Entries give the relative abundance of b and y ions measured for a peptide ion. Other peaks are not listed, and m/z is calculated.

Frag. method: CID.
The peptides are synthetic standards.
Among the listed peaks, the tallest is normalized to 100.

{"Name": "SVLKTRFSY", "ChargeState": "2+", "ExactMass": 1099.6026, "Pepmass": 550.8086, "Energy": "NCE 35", "x": [182.081, 187.108, 265.171, 269.113, 300.192, 337.169, 343.221, 401.216, 416.182, 416.756, 428.287, 457.758, 460.272, 507.293, 529.334, 572.283, 673.330, 685.436, 801.425, 832.504, 914.509, 919.536, 1013.578], "abundance": [3, 12, 1, 3, 5, 1, 4, 18, 2, 5, 2, 100, 11, 5, 6, 12, 91, 6, 45, 3, 35, 2, 1], "annotation": ["y1", "b2", "b5++", "y2", "b3", "y5++", "b6++", "y6++", "y3", "b7++", "b4", "y7++", "b8++", "y8++", "b5", "y4", "y5", "b6", "y6", "b7", "y7", "b8", "y8"]}

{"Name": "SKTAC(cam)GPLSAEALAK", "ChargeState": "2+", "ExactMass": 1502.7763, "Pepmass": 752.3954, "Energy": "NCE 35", "x": [216.134, 218.150, 317.182, 331.234, 345.195, 388.219, 401.737, 402.271, 408.208, 450.263, 451.724, 478.774, 487.242, 531.314, 548.250, 558.790, 587.282, 594.308, 602.351, 605.271, 643.824, 644.832, 679.343, 689.383, 702.324, 708.879, 802.467, 815.408, 899.520, 902.440, 956.541, 973.477, 1102.520, 1116.572, 1173.557, 1187.609, 1286.641, 1288.657, 1357.678, 1416.752], "abundance": [6, 4, 7, 7, 1, 10, 1, 17, 2, 2, 1, 2, 2, 12, 18, 4, 11, 3, 14, 11, 4, 6, 5, 24, 3, 10, 4, 11, 49, 8, 100, 5, 13, 70, 12, 48, 23, 64, 20, 1], "annotation": ["b2", "y2", "b3", "y3", "y7++", "b4", "y8++", "y4", "b8++", "y9++", "b9++", "y10++", "b10++", "y5", "b5", "y11++", "b12++", "y12++", "y6", "b6", "b13++", "y13++", "b14++", "y7", "b7", "y14++", "y8", "b8", "y9", "b9", "y10", "b10", "b11", "y11", "b12", "y12", "b13", "y13", "b14", "y14"]}

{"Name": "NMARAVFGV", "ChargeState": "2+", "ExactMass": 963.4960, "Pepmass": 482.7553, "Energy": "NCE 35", "x": [175.108, 246.091, 272.637, 317.128, 322.171, 322.176, 360.214, 395.705, 421.245, 424.216, 425.734, 473.229, 492.282, 544.266, 643.334, 648.383, 719.420, 790.403, 847.424, 850.460], "abundance": [26, 31, 1, 10, 86, 86, 1, 10, 4, 24, 9, 17, 3, 5, 100, 18, 90, 60, 14, 1], "annotation": ["y2", "b2", "b5++", "b3", "b6++", "y3", "y7++", "b7++", "y4", "b8++", "y8++", "b4", "y5", "b5", "b6", "y6", "y7", "b7", "b8", "y8"]}

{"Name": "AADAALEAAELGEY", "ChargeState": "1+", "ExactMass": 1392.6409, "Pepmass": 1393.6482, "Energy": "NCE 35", "x": [400.183, 481.229, 513.267, 610.272, 642.309, 681.309, 713.346, 752.346, 784.384, 881.389, 913.426, 994.473, 1026.510, 1065.510, 1083.532, 1136.547, 1212.574, 1251.574, 1322.611], "abundance": [1, 1, 1, 1, 8, 1, 15, 3, 19, 4, 53, 4, 82, 9, 38, 1, 100, 1, 1], "annotation": ["b5", "y4", "b6", "y5", "b7", "y6", "b8", "y7", "b9", "y8", "b10", "y9", "b11", "y10", "b12", "y11", "b13", "y12", "y13"]}

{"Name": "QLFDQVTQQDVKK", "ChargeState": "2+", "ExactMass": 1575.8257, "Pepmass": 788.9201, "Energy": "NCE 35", "x": [242.150, 275.208, 373.214, 374.276, 389.218, 473.272, 489.303, 504.245, 537.301, 594.815, 617.362, 632.304, 668.349, 715.867, 724.891, 731.372, 745.420, 832.420, 846.468, 945.536, 960.479, 1073.595, 1088.537, 1188.622, 1203.564, 1302.632, 1335.690, 1430.727, 1448.774], "abundance": [3, 11, 6, 27, 8, 4, 18, 13, 49, 15, 18, 5, 52, 19, 20, 11, 26, 4, 100, 39, 5, 46, 5, 25, 12, 14, 26, 4, 1], "annotation": ["b2", "y2", "y6++", "y3", "b3", "y8++", "y4", "b4", "y9++", "y10++", "y5", "b5", "y11++", "b12++", "y12++", "b6", "y6", "b7", "y7", "y8", "b8", "y9", "b9", "y10", "b10", "b11", "y11", "b12", "y12"]}

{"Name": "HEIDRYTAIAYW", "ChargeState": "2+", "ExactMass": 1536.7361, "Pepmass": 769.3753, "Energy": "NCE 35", "x": [267.109, 368.160, 380.193, 439.198, 458.220, 493.738, 495.220, 522.269, 550.280, 552.282, 579.783, 585.799, 623.319, 636.325, 667.330, 700.846, 724.366, 814.384, 887.430, 915.432, 986.469, 1043.531, 1099.553, 1158.558, 1170.590, 1271.642, 1333.654, 1400.684], "abundance": [3, 14, 1, 5, 1, 11, 3, 1, 26, 2, 1, 59, 2, 1, 100, 1, 2, 3, 1, 5, 9, 4, 33, 3, 28, 6, 4, 2], "annotation": ["b2", "y2", "b3", "y3", "b7++", "b8++", "b4", "y8++", "b9++", "y4", "y9++", "b10++", "y5", "y10++", "b11++", "y11++", "y6", "b6", "y7", "b7", "b8", "y8", "b9", "y9", "b10", "y10", "b11", "y11"]}

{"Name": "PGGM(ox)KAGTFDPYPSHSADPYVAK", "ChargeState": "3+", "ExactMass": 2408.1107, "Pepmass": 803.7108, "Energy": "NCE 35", "x": [244.120, 279.639, 289.171, 308.150, 317.218, 359.138, 382.203, 425.719, 432.208, 480.282, 487.233, 489.721, 494.248, 538.247, 558.270, 577.334, 586.291, 615.292, 619.779, 667.822, 668.306, 692.361, 711.822, 716.340, 716.349, 763.398, 773.862, 780.351, 847.396, 850.430, 859.386, 863.408, 897.920, 916.899, 926.431, 961.950, 965.425, 978.435, 987.489, 1025.997, 1046.957, 1074.521, 1075.488, 1096.491, 1099.515, 1132.010, 1156.536, 1171.574, 1238.551, 1334.638, 1335.604, 1422.636, 1431.690, 1851.855], "abundance": [1, 1, 1, 1, 1, 1, 1, 1, 1, 1, 1, 1, 4, 1, 1, 37, 23, 1, 3, 2, 2, 1, 3, 100, 100, 4, 3, 5, 1, 4, 1, 1, 1, 42, 4, 4, 1, 50, 2, 2, 2, 1, 1, 4, 1, 3, 1, 8, 5, 1, 1, 1, 1, 1], "annotation": ["b5++", "b6++", "y5++", "b7++", "y3", "b4", "y7++", "y8++", "b9++", "y4", "b5", "b10++", "y9++", "b11++", "b6", "y5", "y11++", "b7", "b12++", "y12++", "b13++", "y6", "b14++", "b8", "y13++", "y7", "y14++", "b15++", "y15++", "y8", "b17++", "b9", "y16++", "b18++", "y17++", "y18++", "b19++", "b10", "y9", "y19++", "b20++", "y10", "b11", "b21++", "y20++", "b22++", "y22++", "y11", "b12", "y12", "b13", "b14", "y13", "y17"]}

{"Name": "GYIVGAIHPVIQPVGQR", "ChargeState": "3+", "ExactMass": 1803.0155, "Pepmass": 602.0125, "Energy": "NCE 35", "x": [175.119, 180.603, 221.092, 230.137, 278.664, 303.178, 334.176, 342.693, 360.199, 399.235, 406.227, 433.245, 459.267, 490.266, 497.296, 504.287, 556.320, 560.829, 561.303, 565.825, 622.367, 624.859, 657.886, 673.385, 674.387, 684.379, 686.396, 722.919, 735.931, 751.430, 792.473, 797.463, 811.446, 815.459, 896.531, 908.499, 993.584, 1007.567, 1120.651, 1130.643, 1248.710, 1314.764], "abundance": [1, 1, 5, 1, 2, 1, 20, 1, 1, 1, 1, 15, 1, 3, 5, 1, 11, 1, 5, 8, 11, 12, 11, 1, 3, 1, 100, 1, 83, 1, 30, 1, 2, 1, 1, 1, 1, 1, 1, 1, 1, 1], "annotation": ["y1", "y3++", "b2", "y4++", "y5++", "y2", "b3", "y6++", "y3", "y7++", "b8++", "b4", "y4", "b5", "y9++", "b10++", "y5", "b11++", "b6", "y10++", "y11++", "b12++", "y12++", "b13++", "b7", "y6", "y13++", "b14++", "y14++", "b15++", "y15++", "y7", "b8", "b16++", "y8", "b9", "y9", "b10", "b11", "y10", "b12", "y12"]}